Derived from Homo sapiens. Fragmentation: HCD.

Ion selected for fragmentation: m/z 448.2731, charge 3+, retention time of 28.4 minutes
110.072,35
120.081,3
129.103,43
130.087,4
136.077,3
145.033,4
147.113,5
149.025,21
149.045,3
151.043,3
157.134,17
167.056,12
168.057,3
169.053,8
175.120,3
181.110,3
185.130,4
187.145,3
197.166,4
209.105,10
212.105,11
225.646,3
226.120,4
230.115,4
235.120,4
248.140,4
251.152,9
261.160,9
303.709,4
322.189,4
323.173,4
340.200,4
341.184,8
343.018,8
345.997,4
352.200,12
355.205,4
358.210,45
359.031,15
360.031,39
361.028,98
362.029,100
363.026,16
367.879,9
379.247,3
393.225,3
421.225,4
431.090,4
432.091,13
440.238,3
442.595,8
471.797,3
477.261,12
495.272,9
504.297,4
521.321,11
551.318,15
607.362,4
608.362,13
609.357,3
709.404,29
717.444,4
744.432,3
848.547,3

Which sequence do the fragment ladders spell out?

The precursor has m/z 448.2731 and charge 3+, which gives a neutral mass of 1341.797 Da.

The y series is read from the C-terminus and starts from water plus a proton (19.018):
y1 147.113: +128.095 = K
y2 261.160: +114.047 = N
y3 358.210: +97.050 = P
y4 495.272: +137.062 = H
y5 608.362: +113.090 = L/I
y6 709.404: +101.042 = T
From: last y ion; to: whole peptide (MH+); difference: 633.40 = an unresolved gap

In the b series, reading runs from the N-terminus and begins at a proton (1.007):
b ion 379.247: +378.240 = an unresolved gap
b ion 521.321: +142.074 = tentatively A + A
b ion 848.547: +327.226 = an unresolved gap

From b 521.321, y 709.404 and the neutral mass: 113.09 = L/I

These steps get as far as [378.240][142.074]LTLHPNK, leaving the gaps open. Any L could be I.

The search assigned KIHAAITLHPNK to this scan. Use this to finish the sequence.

Gap 378.240 -> KIH (378.238)
Gap 142.074 -> AA (142.074)
Total: 1341.788 Da calculated, 1341.797 Da from the precursor.

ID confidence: near certain
Fragment assignments:
y1 147.113
y2 261.160
y3 358.210
y4 495.272
y4^2 248.140
y5 608.362
y6 709.404
y6^2 355.205
y10^2 551.318
y10^3 367.879
b3 379.247
b4^2 225.646
b5 521.321
b8 848.547
y1-H2O 129.103
y1-NH3 130.087
y3-H2O 340.200
y3-NH3 341.184
y4-H2O 477.261
b5-NH3 504.297
b7-H2O 717.444
precursor-NH3^3 442.595
IHA internal 322.189
TLH internal 352.200
IHAA internal 393.225
imm. H 110.072